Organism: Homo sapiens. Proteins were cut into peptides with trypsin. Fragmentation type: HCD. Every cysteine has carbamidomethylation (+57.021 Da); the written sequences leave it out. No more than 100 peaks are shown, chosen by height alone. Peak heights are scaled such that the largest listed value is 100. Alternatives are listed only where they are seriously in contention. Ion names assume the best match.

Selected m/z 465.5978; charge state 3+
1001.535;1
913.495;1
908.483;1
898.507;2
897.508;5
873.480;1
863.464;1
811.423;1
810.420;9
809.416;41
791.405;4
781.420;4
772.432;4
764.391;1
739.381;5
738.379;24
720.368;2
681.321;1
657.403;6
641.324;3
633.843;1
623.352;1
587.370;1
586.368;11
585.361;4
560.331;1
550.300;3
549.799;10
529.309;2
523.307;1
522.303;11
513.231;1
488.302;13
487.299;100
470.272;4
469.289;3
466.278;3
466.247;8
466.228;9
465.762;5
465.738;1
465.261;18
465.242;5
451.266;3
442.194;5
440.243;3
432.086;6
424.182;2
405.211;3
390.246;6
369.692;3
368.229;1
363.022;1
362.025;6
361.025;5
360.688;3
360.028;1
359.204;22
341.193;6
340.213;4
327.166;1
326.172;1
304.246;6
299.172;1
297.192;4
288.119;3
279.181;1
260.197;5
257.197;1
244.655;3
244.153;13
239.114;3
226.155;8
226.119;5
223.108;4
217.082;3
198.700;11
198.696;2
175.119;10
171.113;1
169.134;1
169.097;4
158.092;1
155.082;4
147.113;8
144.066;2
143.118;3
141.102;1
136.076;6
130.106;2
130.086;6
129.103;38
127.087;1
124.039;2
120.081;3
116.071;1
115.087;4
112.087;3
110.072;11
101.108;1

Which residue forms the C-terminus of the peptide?
It is lysine (K).

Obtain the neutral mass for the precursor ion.
Neutral mass = 3 × (m/z − 1.00728) = 1393.772 Da.

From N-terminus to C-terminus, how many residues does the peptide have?
Number of residues: 14.

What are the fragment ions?
487.299: y4
809.416: b9
129.103: y1-H2O
738.379: b8
488.302: y4 isotope
244.153: y4 2+
586.368: y5
522.303: b6
549.799: y11 2+
810.420: b9 isotope
226.155: b2
147.113: y1
390.246: y3
130.086: y1-NH3
657.403: y6
341.193: PSR internal
226.119: APG internal
442.194: PGATD internal
739.381: b8 isotope
791.405: b9-H2O
297.192: b3
781.420: a9
155.082: PG internal
772.432: y7
169.097: PA internal
470.272: y4-NH3
360.688: b8-H2O 2+
405.211: b9 2+
469.289: y4-H2O
217.082: TD internal
369.692: b8 2+
112.087: imm(R-NH3)
550.300: y11 2+ isotope
451.266: b5
143.118: AV-CO internal
244.655: y4 2+ isotope
288.119: ATD internal
130.106: y1-H2O isotope
720.368: b8-H2O
513.231: PGATDA internal
279.181: b3-H2O
873.480: y8
101.108: a1
587.370: y5 isotope
908.483: b10
127.087: PG-CO internal
171.113: AV internal
523.307: b6 isotope
1001.535: y10
633.843: y13 2+
811.423: b9 2nd isotope
141.102: PA-CO internal
623.352: b7
327.166: PGAT internal

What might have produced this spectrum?
KPAPGATDAVPSRK (confidence 0.99)

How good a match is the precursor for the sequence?
theoretical_mz=465.5965; error=+2.7 ppm.

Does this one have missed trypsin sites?
The peptide has 1, after R13.

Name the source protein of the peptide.
RNA polymerase II elongation factor ELL (ELL, P55199), residues 164 to 177.

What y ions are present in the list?
y1, y3, y4, y5, y6, y7, y8, y10, y11 and y13.